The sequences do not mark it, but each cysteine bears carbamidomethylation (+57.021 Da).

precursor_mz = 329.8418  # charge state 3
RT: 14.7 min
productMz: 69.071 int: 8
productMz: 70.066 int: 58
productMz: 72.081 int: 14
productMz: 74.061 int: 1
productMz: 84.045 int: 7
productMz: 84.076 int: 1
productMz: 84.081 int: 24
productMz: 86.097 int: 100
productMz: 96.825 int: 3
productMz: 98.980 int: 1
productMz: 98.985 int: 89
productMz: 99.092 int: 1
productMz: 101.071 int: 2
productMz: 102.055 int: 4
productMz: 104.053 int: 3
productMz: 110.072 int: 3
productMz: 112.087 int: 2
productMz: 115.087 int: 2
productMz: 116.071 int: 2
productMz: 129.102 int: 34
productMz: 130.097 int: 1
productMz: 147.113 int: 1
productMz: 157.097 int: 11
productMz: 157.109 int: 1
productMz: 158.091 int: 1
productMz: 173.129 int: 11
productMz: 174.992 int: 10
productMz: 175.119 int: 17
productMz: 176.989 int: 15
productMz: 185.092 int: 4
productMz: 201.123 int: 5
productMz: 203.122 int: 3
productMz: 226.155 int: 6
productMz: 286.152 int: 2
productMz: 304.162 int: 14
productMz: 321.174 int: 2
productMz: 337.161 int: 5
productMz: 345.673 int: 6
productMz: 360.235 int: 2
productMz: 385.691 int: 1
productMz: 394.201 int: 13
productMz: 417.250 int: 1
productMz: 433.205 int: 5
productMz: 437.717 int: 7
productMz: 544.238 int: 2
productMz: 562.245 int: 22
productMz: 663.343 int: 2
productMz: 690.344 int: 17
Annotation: y1 +R 175.12 | y2 +E 304.16 | y3 +E 433.21 | y4 +E 562.25 | y5 +K 690.34 | y5 2+ 345.67 | y6 2+ +P 394.20 | y7 2+ +S 437.72 | b2 +IS 201.12 | y1-H2O 157.11 | y1-NH3 158.09 | y2-H2O 286.15 | y4-H2O 544.24 | y5-NH3 2+ 337.16 | y6-NH3 2+ 385.69 | a2 173.13 | internal-SP-CO 157.10 | internal-SP 185.09 | internal-PK 226.16 | immonium P 70.07 | immonium E-H2O 84.05 | immonium K-NH3 84.08 | immonium L/I 86.10 | immonium E 102.06 | immonium R-NH3 112.09
Candidate sequences:
1. ISPKEEER (confidence 99%)
Elemental formula: C41H70N12O16; Theoretical neutral mass: 986.5033 Da; Bond coverage: 7 of 7; Protein: Protein phosphatase 1 regulatory subunit 12A (PPP1R12A, O14974); Position in protein: 421-428; Taxon: Homo sapiens; Observed mass: 986.504 Da

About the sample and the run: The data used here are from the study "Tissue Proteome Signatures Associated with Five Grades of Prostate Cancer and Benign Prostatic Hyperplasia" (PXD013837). Species of origin: Homo sapiens. enzyme=trypsin. Peptides were fragmented with HCD and the spectra were recorded on Q Exactive.